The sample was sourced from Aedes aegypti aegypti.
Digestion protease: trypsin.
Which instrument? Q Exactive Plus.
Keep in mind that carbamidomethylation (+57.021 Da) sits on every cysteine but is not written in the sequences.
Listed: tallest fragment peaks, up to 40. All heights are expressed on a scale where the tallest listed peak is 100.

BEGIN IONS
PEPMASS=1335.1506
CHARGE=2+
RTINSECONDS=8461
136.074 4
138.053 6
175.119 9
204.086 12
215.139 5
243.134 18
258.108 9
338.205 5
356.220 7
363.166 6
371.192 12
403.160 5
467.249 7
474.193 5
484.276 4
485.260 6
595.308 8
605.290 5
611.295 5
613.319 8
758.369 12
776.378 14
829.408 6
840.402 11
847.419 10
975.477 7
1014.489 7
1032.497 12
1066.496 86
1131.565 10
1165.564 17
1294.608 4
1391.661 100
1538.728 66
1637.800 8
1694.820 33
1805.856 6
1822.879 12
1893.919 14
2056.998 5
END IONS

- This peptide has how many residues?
  Residues: 22.

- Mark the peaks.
  136.074	Y immonium
175.119	y1
215.139	a2
243.134	b2
258.108	internal EQ
338.205	b3-H2O
356.220	b3
363.166	internal QYA
371.192	internal LEQ
467.249	b4-H2O
484.276	internal LLEQ
485.260	b4
595.308	b5-H2O
611.295	y4
613.319	b5
758.369	b6-H2O
776.378	b6
829.408	b7-H2O
840.402	y6
847.419	b7
975.477	b8
1014.489	b9-H2O
1032.497	b9
1066.496	y8
1131.565	b10
1165.564	y9
1294.608	y10
1391.661	y11
1538.728	y12
1637.800	y13
1694.820	y14
1805.856	y15-NH3
1822.879	y15
1893.919	y16

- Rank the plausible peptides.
  - ELLEQYAQGVFPEVPETQCLYR | 0.99

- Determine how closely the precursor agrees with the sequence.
  Against the calculated m/z of 1335.1494, the error is +0.9 ppm.